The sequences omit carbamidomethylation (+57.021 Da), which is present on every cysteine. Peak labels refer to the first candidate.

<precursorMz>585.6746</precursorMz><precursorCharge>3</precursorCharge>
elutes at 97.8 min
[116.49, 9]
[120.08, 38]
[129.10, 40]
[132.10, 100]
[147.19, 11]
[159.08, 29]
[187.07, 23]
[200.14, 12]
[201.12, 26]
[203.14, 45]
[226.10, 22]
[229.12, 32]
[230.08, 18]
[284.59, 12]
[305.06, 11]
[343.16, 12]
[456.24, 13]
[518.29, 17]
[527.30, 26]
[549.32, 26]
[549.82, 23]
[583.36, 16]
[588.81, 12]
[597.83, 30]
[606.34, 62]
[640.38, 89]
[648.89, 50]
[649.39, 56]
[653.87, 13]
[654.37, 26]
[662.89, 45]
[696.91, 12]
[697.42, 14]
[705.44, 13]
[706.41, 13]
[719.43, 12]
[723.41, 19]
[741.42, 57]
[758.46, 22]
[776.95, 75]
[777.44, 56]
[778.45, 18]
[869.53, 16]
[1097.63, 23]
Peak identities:
132.10: y(1)+ +L
203.14: y(2)+ +A
527.30: b(4)+
640.38: b(5)+ +I
741.42: b(6)+ +T
869.53: b(7)+ +K
1097.63: b(9)+ +ID
549.32: b(9)++
606.34: b(10)++ +N
662.89: b(11)++ +I
719.43: b(12)++ +L
776.95: b(13)++ +D
549.82: y(10)-NH3++
723.41: b(6)-H2O+
597.83: b(10)-NH3++
653.87: b(11)-H2O++
654.37: b(11)-NH3++
159.08: int(DA-CO)
187.07: int(DA)
201.12: int(ID-CO)
229.12: int(ID)
230.08: int(DN)
343.16: int(IDN)
Leading candidate: RQELITKIDNILDAL 0.99
Molecular formula: C77H135N21O25
Calculated monoisotopic mass: 1753.9938 Da
Error: +4.7 ppm
Bond coverage: 10 of 14
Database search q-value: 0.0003
Organism: Pogona vitticeps
Neutral mass: 1754.002 Da

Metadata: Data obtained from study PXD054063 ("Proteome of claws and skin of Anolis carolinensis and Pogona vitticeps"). Species listed for the study: Anolis carolinensis and Pogona vitticeps. The proteins were cleaved with trypsin. The fragmentation method was HCD, and the measurements were made on Orbitrap Exploris 480.